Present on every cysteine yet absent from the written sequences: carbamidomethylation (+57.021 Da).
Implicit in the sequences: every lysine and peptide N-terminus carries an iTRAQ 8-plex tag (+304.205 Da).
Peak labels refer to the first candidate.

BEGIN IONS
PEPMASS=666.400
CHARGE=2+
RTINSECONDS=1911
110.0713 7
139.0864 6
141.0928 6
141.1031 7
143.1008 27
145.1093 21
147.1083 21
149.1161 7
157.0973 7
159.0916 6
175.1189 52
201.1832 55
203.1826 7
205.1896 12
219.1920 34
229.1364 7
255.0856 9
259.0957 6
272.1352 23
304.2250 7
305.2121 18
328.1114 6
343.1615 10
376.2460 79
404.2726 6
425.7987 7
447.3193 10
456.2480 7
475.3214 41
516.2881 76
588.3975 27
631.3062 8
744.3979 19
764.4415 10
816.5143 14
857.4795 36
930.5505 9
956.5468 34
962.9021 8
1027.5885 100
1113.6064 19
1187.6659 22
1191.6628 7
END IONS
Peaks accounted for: 175.1189 (y1); 272.1352 (y2-NH3); 305.2121 (whole tag); 343.1615 (internal IDN); 376.2460 (b1); 447.3193 (a2); 475.3214 (b2); 516.2881 (y4); 588.3975 (b3); 631.3062 (y5); 744.3979 (y6); 816.5143 (b5); 857.4795 (y7); 930.5505 (b6); 956.5468 (y8)
Interpretation: AVLIDNINR (prob. 0.99)
Monoisotopic mass: 1330.7876 Da | Bond coverage: 7 of 8 | Taxon: Ctenopharyngodon idella | Measured neutral mass: 1330.785 Da

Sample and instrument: Enzymatic digestion was performed using trypsin. Tandem mass spectra were obtained on Q Exactive.